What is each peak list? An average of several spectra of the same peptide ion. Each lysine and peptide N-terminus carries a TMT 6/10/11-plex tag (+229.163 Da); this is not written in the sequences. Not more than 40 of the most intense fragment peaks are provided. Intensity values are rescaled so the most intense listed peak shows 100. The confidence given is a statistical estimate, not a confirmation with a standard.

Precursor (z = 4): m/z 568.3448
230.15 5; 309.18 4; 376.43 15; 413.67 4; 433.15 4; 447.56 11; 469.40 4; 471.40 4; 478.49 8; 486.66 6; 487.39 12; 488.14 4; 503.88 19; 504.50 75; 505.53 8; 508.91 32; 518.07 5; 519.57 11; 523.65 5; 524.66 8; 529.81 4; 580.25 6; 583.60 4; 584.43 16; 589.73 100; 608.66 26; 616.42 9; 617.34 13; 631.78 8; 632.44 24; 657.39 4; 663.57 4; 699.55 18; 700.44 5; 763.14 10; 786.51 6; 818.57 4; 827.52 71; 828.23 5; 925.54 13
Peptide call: LQIDPELEKEIGAK
ID confidence: 0.99
Elemental formula: C94[13C]12H179N20[15N]3O30
Cleavages seen: 8 of 13
Explained peaks: 376.43 y1, 447.56 y2, 471.40 b2, 487.39 y3-NH3, 504.50 y3, 505.53 y3 iso1, 584.43 b3 or b8^2, 617.34 y4 or y7^2, 699.55 b4, 700.44 b4 iso1, 763.14 b9^2, 786.51 y10^2, 818.57 b10-H2O^2, 827.52 b10^2, 925.54 b6

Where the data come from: In terms of species, the sample is from Zea mays. The technique used to fragment the peptides was CID. Fragment masses are of low resolution, good to about 0.5 m/z.